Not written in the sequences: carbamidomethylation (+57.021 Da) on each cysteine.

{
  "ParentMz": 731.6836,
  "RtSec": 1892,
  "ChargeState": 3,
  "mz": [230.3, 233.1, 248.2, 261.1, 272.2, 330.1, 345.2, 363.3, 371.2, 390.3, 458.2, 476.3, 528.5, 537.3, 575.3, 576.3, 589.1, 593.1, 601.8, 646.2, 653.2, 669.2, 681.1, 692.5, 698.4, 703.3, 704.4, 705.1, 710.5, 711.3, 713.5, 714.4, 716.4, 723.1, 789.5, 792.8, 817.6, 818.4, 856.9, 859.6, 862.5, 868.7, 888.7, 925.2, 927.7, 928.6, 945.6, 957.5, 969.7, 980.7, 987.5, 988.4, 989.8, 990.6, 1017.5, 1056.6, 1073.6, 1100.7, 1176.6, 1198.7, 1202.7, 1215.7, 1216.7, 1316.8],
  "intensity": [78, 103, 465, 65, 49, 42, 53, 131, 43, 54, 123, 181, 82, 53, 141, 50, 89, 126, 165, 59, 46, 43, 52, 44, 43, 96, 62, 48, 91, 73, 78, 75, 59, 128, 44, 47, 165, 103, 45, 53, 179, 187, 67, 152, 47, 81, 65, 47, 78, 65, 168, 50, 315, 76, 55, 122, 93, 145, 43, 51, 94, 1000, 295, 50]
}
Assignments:
ion	m/z
y3 +SHK	371.2
y7	862.5
y10 +SNI	1176.6
y10++	589.1
y11++ +D	646.2
y12++ +I	703.3
y16++	925.2
y17++ +E	989.8
b3 +SKE	345.2
b7	789.5
b9 +ID	1017.5
y8-H2O	957.5
y4 or b4	458.2
y15++ or b15++	868.7
Call: SKELTTEIDSNIEQM[Oxidation]SSHK [99%]
PTMs: oxidation on M15; Theoretical neutral mass: 2192.0267 Da; Mass error: +1.0 ppm; Bonds covered: 7 of 18; Observed mass: 2192.029 Da; Order taken from the database: S1-K2, L4-E7, S10-I12, E13-S16, S17-K19

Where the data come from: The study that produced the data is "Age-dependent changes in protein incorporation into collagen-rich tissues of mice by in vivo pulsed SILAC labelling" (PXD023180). Source species: Mus musculus. Sample details: treatment: pulsed SILAC heavy lysine diet. Proteins were cut into peptides with trypsin. Which fragmentation method? CID. The fragment scans are low resolution (about ±0.5 m/z).